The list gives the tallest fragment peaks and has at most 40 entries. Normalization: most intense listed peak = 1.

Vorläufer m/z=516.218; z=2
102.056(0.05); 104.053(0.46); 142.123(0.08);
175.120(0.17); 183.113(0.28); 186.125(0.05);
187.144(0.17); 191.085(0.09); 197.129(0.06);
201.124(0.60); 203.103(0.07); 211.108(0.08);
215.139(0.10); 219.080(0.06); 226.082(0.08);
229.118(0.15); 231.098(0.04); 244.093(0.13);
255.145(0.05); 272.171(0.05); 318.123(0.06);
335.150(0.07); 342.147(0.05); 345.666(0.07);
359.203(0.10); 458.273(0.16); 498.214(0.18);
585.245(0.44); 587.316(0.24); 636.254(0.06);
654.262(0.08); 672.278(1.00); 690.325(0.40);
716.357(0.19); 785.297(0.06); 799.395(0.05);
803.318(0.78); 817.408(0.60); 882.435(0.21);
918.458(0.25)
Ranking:
#1 EVMSSYC(+57.02)R (firm)
PTMs: carbamidomethylation on C7
Molecular formula: C41H66N12O15S2
Theoretical neutral mass: 1030.4212 Da
Bond coverage: 6 of 7
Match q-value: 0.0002
Neutral mass: 1030.421 Da
Stretches of unproven order: E1-V2
Peak assignments:
m/z 102.056: a1
m/z 104.053: immonium M
m/z 175.120: y1
m/z 191.085: int MS-CO
m/z 201.124: a2
m/z 211.108: b2-H2O
m/z 219.080: int MS
m/z 229.118: b2
m/z 318.123: y2-NH3
m/z 335.150: y2
m/z 342.147: b3-H2O
m/z 498.214: y3
m/z 585.245: y4
m/z 654.262: y5-H2O
m/z 672.278: y5
m/z 803.318: y6

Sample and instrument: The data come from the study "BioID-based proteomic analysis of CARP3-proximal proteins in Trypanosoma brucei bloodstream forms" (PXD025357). Sample species: Trypanosoma brucei. Experimental condition: material: cells; time: bloodstream form. The digesting enzyme was trypsin. Recorded on Q Exactive. These are deconvoluted peaks, so an ion of higher charge, the precursor included, can appear at its 1+ m/z.